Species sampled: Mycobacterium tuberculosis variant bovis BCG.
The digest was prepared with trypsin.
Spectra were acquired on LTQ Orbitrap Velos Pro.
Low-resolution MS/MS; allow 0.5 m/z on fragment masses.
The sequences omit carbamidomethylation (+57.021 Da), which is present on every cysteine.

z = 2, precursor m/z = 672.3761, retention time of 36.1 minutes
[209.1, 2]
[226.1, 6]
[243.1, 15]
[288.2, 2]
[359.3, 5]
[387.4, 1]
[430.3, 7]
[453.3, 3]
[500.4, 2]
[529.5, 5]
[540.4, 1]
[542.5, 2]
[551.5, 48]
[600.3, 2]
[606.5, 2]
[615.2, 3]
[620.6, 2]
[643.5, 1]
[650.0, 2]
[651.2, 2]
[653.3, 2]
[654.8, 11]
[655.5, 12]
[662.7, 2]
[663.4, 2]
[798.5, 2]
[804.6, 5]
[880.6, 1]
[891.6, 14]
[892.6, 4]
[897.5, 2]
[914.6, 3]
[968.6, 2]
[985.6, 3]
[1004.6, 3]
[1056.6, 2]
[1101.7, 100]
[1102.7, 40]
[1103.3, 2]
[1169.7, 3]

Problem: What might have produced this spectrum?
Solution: NQPISQFVAALR [0.99]

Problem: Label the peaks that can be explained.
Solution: 288.2 y2 | 359.3 y3 | 430.3 y4 | 529.5 y5 | 804.6 y7 | 891.6 y8 | 1004.6 y9 | 1101.7 y10 | 551.5 y10++ | 243.1 b2 | 453.3 b4 | 914.6 b8 | 985.6 b9 | 1056.6 b10 | 1169.7 b11 | 542.5 y10-H2O++ | 606.5 y11-H2O++ | 226.1 b2-NH3 | 897.5 b8-NH3 | 968.6 b9-NH3 | 892.6 y8 M+1 | 1102.7 y10 M+1

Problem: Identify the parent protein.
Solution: Doxorubicin resistance ABC transporter permease protein DrrB (drrB, P9WG23), residues 234 to 245.

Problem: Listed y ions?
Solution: y2, y3, y4, y5, y7, y8, y9 and y10.